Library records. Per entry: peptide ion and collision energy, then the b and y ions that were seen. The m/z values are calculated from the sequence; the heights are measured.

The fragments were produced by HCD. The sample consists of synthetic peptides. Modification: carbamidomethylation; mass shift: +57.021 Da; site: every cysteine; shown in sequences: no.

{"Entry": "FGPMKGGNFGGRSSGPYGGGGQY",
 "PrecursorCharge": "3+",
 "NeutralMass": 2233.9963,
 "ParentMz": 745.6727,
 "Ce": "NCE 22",
 "m_z": [849.396, 1027.469, 963.439, 934.928, 877.907, 906.418, 182.081, 719.338, 690.828, 538.226, 310.140, 855.363, 367.161, 798.342, 647.311, 767.865, 1044.471, 424.183, 481.204, 433.190],
 "h": [100, 94, 66, 58, 55, 53, 43, 38, 33, 14, 12, 12, 9, 8, 8, 8, 6, 6, 5, 4],
 "ion": ["b_17^2", "b_22^2", "b_21^2", "b_20^2", "b_18^2", "b_19^2", "y_1", "b_15^2", "b_14^2", "y_6", "y_2", "y_9", "y_3", "y_8", "b_13^2", "b_16^2", "y_22^2", "y_4", "y_5", "b_4"]}

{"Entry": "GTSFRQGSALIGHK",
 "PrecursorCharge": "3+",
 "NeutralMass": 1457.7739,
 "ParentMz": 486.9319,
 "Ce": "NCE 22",
 "m_z": [650.860, 159.076, 607.344, 454.277, 341.193, 503.259, 892.427, 533.809, 638.398, 567.361, 147.113, 411.199, 446.717, 319.703, 656.841, 821.390, 284.184, 227.642, 363.219, 455.759],
 "h": [100, 24, 21, 17, 10, 8, 6, 6, 6, 6, 6, 6, 5, 4, 4, 3, 3, 3, 2, 2],
 "ion": ["y_12^2", "b_2", "y_11^2", "y_4", "y_3", "b_10^2", "b_9", "y_10^2", "y_6", "y_5", "y_1", "b_8^2", "b_9^2", "y_6^2", "b_13^2", "b_8", "y_5^2", "y_4^2", "y_7^2", "y_9^2"]}

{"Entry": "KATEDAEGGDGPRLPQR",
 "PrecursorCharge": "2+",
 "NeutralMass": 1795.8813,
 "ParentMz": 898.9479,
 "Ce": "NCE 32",
 "m_z": [823.490, 974.406, 626.823, 400.230, 175.119, 684.337, 545.257, 834.900, 526.783, 745.336, 513.314, 1052.560, 1622.777, 799.382, 1252.639, 1397.666, 1284.582, 766.468],
 "h": [100, 89, 82, 21, 18, 14, 12, 12, 11, 10, 10, 10, 9, 8, 8, 5, 5, 4],
 "ion": ["y_7", "b_10", "y_12^2", "y_3", "y_1", "y_13^2", "b_5", "y_16^2", "y_10^2", "b_7", "y_4", "y_10", "b_16", "y_15^2", "y_12", "b_14", "b_13", "y_6"]}

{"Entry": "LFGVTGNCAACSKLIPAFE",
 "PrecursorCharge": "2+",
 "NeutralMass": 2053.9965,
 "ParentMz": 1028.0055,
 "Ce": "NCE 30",
 "m_z": [463.219, 295.129, 318.181, 261.160, 518.297, 1592.792, 1479.708, 1480.692, 366.166, 148.060, 576.303, 417.250, 1366.624, 1366.649, 1135.582, 920.429, 1238.529, 991.467, 1206.619, 1537.714, 1151.497],
 "h": [100, 59, 31, 21, 21, 15, 14, 11, 8, 5, 5, 4, 4, 4, 4, 3, 3, 3, 2, 2, 2],
 "ion": ["y_4", "y_2", "b_3", "b_2", "b_5", "b_15", "b_14", "y_13", "y_3", "y_1", "y_5", "b_4", "b_13", "y_12", "y_10", "b_9", "b_12", "b_10", "y_11", "y_14", "b_11"]}

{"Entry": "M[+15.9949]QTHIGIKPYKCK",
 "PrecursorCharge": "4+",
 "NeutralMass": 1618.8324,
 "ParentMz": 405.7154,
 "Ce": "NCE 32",
 "m_z": [497.281, 695.354, 348.181, 307.143, 553.823, 448.920, 435.238, 412.228, 415.238, 147.113, 598.302, 369.551, 514.208, 377.149, 622.353, 823.449, 276.101, 331.857, 468.770, 257.608, 438.573, 511.776, 218.123],
 "h": [100, 82, 64, 39, 35, 28, 28, 24, 23, 17, 17, 12, 10, 9, 6, 5, 4, 4, 3, 3, 2, 2, 1],
 "ion": ["y_8^2", "y_5", "y_5^2", "y_2", "y_9^2", "y_11^3", "y_3", "y_6^2", "y_10^3", "y_1", "y_4", "y_9^3", "b_4", "b_3", "y_10^2", "y_6", "b_2", "y_8^3", "y_7^2", "b_4^2", "b_11^3", "b_9^2", "y_3^2"]}

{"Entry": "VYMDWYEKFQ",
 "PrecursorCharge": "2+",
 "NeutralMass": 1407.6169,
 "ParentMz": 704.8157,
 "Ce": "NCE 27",
 "m_z": [263.139, 1146.492, 1015.452, 714.346, 900.425, 147.076, 1262.555, 551.282, 987.392, 509.206, 1115.487, 422.240, 294.145, 1309.556, 695.286, 394.180, 858.349],
 "h": [100, 69, 35, 26, 24, 22, 21, 19, 15, 15, 14, 13, 10, 10, 9, 6, 6],
 "ion": ["b_2", "y_8", "y_7", "y_5", "y_6", "y_1", "b_9", "y_4", "b_7", "b_4", "b_8", "y_3", "y_2", "y_9", "b_5", "b_3", "b_6"]}

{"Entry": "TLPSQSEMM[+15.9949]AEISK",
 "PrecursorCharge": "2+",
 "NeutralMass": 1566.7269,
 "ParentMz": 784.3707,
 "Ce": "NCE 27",
 "m_z": [677.305, 1353.603, 1041.459, 215.139, 234.145, 825.384, 1256.550, 1169.518, 347.229, 585.263, 147.113, 954.427, 547.309, 1221.513, 694.344, 733.847],
 "h": [100, 12, 9, 6, 5, 4, 4, 3, 3, 3, 3, 2, 2, 2, 2, 1],
 "ion": ["y_12^2", "y_12", "y_9", "b_2", "y_2", "y_7", "y_11", "y_10", "y_3", "y_10^2", "y_1", "y_8", "y_5", "b_11", "y_6", "y_13^2"]}

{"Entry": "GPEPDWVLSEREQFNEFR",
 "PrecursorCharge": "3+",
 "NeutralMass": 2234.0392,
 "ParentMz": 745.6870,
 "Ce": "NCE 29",
 "m_z": [976.469, 155.081, 870.429, 727.855, 284.124, 777.389, 1040.990, 927.942, 671.313, 322.187, 175.119, 563.275, 627.797, 840.400, 496.204, 781.352, 969.442, 712.341, 451.230, 565.273],
 "h": [100, 24, 21, 19, 17, 13, 12, 9, 8, 5, 4, 2, 2, 1, 1, 1, 1, 1, 1, 1],
 "ion": ["y_15^2", "b_2", "y_13^2", "y_11^2", "b_3", "y_12^2", "y_16^2", "y_14^2", "y_10^2", "y_2", "y_1", "y_8^2", "y_9^2", "y_6", "b_5", "b_7", "y_7", "y_5", "y_3", "y_4"]}

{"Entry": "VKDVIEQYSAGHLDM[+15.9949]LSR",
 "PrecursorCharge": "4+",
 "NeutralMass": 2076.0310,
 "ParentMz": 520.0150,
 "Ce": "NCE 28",
 "m_z": [551.769, 633.301, 508.253, 472.735, 555.350, 697.330, 442.266, 684.393, 812.451, 343.198, 444.224, 637.297, 659.995, 750.381, 342.700, 422.536, 175.119, 522.270, 406.729, 228.171, 761.851, 368.182, 567.295, 617.297, 375.235, 262.151],
 "h": [100, 69, 30, 20, 17, 16, 13, 12, 12, 9, 8, 8, 7, 7, 6, 6, 6, 5, 4, 4, 3, 3, 3, 3, 3, 2],
 "ion": ["y_10^2", "y_11^2", "y_9^2", "y_8^2", "b_5", "y_12^2", "b_4", "b_6", "b_7", "b_3", "y_7^2", "y_5", "y_17^3", "y_6", "b_6^2", "y_11^3", "y_1", "y_4", "b_7^2", "b_2", "y_13^2", "y_10^3", "b_10^2", "y_16^3", "y_3", "y_2"]}

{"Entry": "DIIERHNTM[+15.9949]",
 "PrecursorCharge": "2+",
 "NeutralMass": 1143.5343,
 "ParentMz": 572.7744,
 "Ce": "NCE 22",
 "m_z": [166.053, 490.251, 458.719, 916.431, 515.261, 229.118, 803.346, 439.728, 878.448, 674.304, 267.101],
 "h": [100, 55, 45, 35, 29, 27, 25, 21, 16, 15, 13],
 "ion": ["y_1", "b_8^2", "y_7^2", "y_7", "y_8^2", "b_2", "y_6", "b_7^2", "b_7", "y_5", "y_2"]}

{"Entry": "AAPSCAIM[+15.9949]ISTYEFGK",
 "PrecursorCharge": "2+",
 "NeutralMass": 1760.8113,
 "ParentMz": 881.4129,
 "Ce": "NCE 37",
 "m_z": [351.203, 204.134, 831.388, 944.472, 643.309, 480.245, 744.356, 147.113, 1091.508, 1204.592, 487.197, 143.081, 240.134, 558.234, 1275.629],
 "h": [100, 72, 62, 37, 36, 33, 28, 26, 23, 11, 11, 7, 7, 6, 6],
 "ion": ["y_3", "y_2", "y_7", "y_8", "y_5", "y_4", "y_6", "y_1", "y_9", "y_10", "b_5", "b_2", "b_3", "b_6", "y_11"]}